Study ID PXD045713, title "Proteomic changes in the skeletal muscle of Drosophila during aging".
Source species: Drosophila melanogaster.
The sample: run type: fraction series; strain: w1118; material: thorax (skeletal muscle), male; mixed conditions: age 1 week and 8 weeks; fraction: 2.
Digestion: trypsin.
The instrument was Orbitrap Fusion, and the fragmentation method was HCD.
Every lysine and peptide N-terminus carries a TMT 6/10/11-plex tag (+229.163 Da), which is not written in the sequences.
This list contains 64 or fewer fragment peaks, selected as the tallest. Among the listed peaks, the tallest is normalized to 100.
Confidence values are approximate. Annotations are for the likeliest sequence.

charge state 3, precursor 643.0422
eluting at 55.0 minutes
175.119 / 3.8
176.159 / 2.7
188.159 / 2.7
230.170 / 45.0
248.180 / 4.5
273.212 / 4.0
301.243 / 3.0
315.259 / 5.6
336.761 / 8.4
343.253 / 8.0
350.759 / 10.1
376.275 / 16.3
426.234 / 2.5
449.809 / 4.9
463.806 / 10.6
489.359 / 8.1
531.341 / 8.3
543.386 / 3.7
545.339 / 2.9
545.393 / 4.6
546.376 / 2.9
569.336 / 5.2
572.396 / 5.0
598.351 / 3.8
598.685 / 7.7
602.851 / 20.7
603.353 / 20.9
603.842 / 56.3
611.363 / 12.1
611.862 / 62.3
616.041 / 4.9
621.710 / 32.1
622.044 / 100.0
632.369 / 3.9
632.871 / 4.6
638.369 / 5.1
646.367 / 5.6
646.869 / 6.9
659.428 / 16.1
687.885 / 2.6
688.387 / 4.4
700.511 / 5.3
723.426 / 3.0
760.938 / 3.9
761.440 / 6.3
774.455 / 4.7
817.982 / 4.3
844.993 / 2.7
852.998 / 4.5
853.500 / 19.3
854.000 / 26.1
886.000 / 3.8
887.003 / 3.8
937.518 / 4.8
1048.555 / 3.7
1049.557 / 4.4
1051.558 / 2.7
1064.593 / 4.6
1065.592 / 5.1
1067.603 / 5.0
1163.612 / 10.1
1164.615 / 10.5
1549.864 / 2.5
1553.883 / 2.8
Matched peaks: 376.275 -> y1, 489.359 -> y2, 723.426 -> y4, 343.253 -> b1, 700.511 -> b2, 350.759 -> b2 2+, 463.806 -> b4 2+, 545.339 -> b5 2+, 602.851 -> b6 2+, 646.367 -> b7 2+, 572.396 -> y3-CH4SO, 659.428 -> y4-CH4SO, 774.455 -> y5-CH4SO, 937.518 -> y6-CH4SO, 1163.612 -> y8-CH4SO, 315.259 -> a1, 621.710 -> p-CH4SO 3+, 230.170 -> intact tag, 603.353 -> b6 2+ isotope, 646.869 -> b7 2+ isotope, 1164.615 -> y8-CH4SO isotope
First choice: LKPEYDSM(ox)LK
P(correct): 90%
PTMs: oxidation on M8
Formula: C79[13C]12H150N15[15N]3O24S
Calculated mass: 1926.1105 Da
Error: -3.0 ppm
Intensity explained: 37%
Bonds covered: 8 of 9